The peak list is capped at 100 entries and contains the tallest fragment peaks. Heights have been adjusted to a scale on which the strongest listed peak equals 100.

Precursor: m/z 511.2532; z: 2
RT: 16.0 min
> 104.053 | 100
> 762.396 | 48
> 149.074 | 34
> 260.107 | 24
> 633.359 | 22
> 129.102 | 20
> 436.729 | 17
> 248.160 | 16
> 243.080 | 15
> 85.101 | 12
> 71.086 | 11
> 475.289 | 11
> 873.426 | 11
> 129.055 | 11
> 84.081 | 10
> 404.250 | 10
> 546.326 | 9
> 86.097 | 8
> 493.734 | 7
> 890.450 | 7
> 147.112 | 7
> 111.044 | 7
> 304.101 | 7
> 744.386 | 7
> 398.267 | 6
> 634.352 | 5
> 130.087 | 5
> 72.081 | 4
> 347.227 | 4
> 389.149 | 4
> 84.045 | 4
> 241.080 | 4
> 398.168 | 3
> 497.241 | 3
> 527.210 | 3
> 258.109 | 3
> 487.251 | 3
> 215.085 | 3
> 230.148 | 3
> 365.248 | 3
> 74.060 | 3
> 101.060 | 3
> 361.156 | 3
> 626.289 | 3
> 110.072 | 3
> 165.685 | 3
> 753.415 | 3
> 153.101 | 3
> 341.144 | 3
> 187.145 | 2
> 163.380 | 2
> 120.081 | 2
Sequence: MQESAAGVTK
Confidence: 99%
Formula: C41H72N12O16S
Theoretical neutral mass: 1020.4910 Da
Bond coverage: 9 of 9
Annotation: {"104.053": "immonium M", "762.396": "y8", "260.107": "b2", "633.359": "y7", "129.102": "y1-H2O", "436.729": "y9-H2O++", "248.160": "y2", "243.080": "b2-NH3", "475.289": "y5", "873.426": "y9-NH3", "84.081": "immonium K-NH3", "404.250": "y4", "546.326": "y6", "890.450": "y9", "147.112": "y1", "744.386": "y8-H2O", "130.087": "y1-NH3", "72.081": "immonium V", "347.227": "y3", "389.149": "b3", "84.045": "immonium E-H2O", "258.109": "QE internal", "230.148": "y2-H2O", "74.060": "immonium T", "361.156": "a3"}

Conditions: Organism(s): Maribacter sp. MAR_2009_72. Sample details: strain: MAR_2009_72 (DSM 29384); material: cells; medium: HaHa_100V with 0.3 g/L casamino acids; treatment: galactose; dose: 2 g/L; time: harvest at OD600 0.25. Digestion of the proteins employed trypsin. Setup: Q Exactive HF, HCD.